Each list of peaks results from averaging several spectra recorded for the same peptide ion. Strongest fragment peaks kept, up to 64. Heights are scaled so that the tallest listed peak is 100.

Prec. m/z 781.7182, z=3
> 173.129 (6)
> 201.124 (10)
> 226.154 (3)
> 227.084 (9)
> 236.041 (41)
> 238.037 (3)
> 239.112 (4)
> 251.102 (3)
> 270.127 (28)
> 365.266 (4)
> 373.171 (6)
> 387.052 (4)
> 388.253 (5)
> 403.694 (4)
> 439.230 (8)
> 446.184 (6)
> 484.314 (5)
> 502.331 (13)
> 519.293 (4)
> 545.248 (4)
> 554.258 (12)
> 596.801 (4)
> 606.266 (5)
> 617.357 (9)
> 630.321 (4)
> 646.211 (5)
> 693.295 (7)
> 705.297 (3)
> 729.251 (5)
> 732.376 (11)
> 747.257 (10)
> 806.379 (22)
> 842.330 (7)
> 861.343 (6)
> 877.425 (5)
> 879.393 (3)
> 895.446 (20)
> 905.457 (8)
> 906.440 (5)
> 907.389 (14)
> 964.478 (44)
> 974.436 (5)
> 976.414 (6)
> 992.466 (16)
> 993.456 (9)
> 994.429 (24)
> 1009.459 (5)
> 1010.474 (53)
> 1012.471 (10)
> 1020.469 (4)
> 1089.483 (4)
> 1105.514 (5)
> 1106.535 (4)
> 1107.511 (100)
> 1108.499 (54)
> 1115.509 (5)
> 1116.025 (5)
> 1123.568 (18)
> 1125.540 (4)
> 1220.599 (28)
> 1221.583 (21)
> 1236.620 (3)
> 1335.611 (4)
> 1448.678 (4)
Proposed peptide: ISGYRNDVSDLIDYDDHTLK[Label:2H(4)] (prob. 0.99)
Mods: a SILAC label on K20; Monoisotopic mass: 2342.1328 Da; Cleavages seen: 13 of 19
Peak labels: 1107.511: b10, 1108.499: b10 isotope, 1010.474: y8, 964.478: a9, 1220.599: b11, 806.379: b7, 1221.583: b11 isotope, 895.446: y7, 1123.568: y9, 992.466: b9, 502.331: y4, 554.258: b10 2+, 732.376: y6, 201.124: b2, 993.456: y8-NH3, 617.357: y5, 439.230: y7-H2O 2+, 905.457: b8, 173.129: a2, 1116.025: y19 2+ isotope, 1115.509: y19 2+, 877.425: y7-H2O, 484.314: y4-H2O, 1105.514: y9-H2O, 1448.678: b13, 365.266: y3, 1089.483: b10-H2O, 545.248: b10-H2O 2+, 1106.535: y9-NH3, 403.694: b7 2+, 239.112: internal HT, 1236.620: y10

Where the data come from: The sample is from Escherichia coli. The data were collected using HCD fragmentation.